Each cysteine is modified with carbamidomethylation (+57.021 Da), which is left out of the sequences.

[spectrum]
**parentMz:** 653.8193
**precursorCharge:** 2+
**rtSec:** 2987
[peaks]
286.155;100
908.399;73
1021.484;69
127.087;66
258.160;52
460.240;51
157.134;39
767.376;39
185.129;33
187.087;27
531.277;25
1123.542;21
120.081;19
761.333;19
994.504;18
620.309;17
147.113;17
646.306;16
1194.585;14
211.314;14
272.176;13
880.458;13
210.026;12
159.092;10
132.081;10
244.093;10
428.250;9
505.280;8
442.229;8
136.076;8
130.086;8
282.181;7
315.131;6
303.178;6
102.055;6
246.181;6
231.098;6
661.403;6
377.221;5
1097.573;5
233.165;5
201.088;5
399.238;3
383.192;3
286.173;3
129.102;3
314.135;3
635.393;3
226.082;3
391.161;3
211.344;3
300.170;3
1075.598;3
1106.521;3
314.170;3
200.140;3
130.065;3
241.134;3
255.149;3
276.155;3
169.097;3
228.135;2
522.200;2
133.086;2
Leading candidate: VWIFDDAPSEK (99%)
Modifications: none
Theoretical neutral mass: 1305.6241 Da
Precursor error: -0.1 ppm
Bond coverage: 8 of 10
Protein match: Slr2105 protein (slr2105, P73934)
Location: 129-139
Species: Synechocystis sp.
Precursor neutral mass: 1305.624 Da
Residues the ladder does not order: V1-W2, P8-S9
Identified fragments: {"286.16": "b2", "908.40": "y8", "1021.48": "y9", "258.16": "a2", "460.24": "y4", "531.28": "y5", "120.08": "imm F", "761.33": "y7", "147.11": "y1", "646.31": "y6", "272.18": "internal-WI-CO", "159.09": "imm W", "442.23": "y4-H2O", "130.09": "y1-NH3", "102.06": "imm E", "399.24": "b3", "129.10": "y1-H2O", "314.14": "internal-PSE", "300.17": "internal-WI", "276.16": "y2", "169.10": "internal-AP"}

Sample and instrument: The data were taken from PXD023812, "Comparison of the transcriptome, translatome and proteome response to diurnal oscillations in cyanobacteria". The sample originates from Synechocystis sp. PCC 6803 substr. GT-I. Sample conditions: strain: PCC 6803 substrain GT-I; material: cells; medium: BG-11; setting: turbidostat photobioreactor, artificial day-night light regime, 7% CO2. Digestion: trypsin. Run on Q Exactive HF, fragmented with HCD.